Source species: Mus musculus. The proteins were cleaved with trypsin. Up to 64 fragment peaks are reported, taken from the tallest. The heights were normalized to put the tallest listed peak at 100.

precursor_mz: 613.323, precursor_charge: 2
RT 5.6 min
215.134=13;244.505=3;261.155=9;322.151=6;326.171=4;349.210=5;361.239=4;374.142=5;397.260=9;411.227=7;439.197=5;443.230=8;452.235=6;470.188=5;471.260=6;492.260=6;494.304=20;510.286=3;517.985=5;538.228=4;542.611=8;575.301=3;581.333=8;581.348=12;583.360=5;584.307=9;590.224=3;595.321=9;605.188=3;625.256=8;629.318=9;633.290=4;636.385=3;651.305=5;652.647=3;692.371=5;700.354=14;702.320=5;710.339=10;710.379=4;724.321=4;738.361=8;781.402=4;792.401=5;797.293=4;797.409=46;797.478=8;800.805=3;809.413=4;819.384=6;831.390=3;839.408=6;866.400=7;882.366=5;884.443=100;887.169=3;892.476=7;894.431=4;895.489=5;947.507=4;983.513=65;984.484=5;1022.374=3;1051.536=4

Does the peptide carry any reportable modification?
No, there is none to report.

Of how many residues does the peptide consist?
A total of 11 residues.

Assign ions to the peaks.
397.260 is y3 +HLK, 494.304 is y4 +P, 581.348 is y5 +S, 710.379 is y6 +E, 797.409 is y7 +S, 884.443 is y8 +S, 983.513 is y9 +V, 492.260 is y9²⁺, 692.371 is y6-H2O, 411.227 is b4-H2O, 322.151 is internal SPH

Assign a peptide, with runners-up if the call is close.
1) ELVSSESPHLK (99%)

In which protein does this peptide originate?
Protein phosphatase Slingshot homolog 2 (Ssh2, Q5SW75), residues 1277 to 1287.